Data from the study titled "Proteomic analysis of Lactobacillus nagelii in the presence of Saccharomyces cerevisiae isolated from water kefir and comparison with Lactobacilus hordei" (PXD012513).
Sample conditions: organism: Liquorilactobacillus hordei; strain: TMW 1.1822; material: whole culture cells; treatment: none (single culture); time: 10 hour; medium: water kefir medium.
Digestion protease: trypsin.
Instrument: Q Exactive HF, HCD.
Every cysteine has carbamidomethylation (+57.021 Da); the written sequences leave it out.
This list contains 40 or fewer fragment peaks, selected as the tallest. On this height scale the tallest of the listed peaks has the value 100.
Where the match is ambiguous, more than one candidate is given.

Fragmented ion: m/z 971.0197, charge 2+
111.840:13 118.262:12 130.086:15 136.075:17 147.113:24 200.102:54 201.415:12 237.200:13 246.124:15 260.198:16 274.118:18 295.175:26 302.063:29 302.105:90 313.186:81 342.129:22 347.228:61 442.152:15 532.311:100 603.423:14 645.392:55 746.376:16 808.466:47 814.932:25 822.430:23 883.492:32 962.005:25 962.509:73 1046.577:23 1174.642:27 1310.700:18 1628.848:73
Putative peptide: QALPDEIKYPYYISLK
Posterior probability: 99%
Alternatives: none
Formula: C93H141N19O26; Matched intensity: 56%; Source protein: Homoserine dehydrogenase (BSQ49_00345, A0A3Q8CRX6); Position in protein: 339-354; Protein's organism: Liquorilactobacillus hordei
Peak assignments: 130.09 [y1-NH3] | 136.08 [immonium Y] | 147.11 [y1] | 200.10 [b2] | 260.20 [y2] | 295.18 [b3-H2O] | 313.19 [b3] | 342.13 [PDE internal] | 347.23 [y3] | 746.38 [PDEIKY internal] | 814.93 [y13++] | 883.49 [y7] | 962.01 [precursor-H2O++] | 962.51 [precursor-NH3++] | 1046.58 [y8] | 1174.64 [y9] | 1628.85 [y13]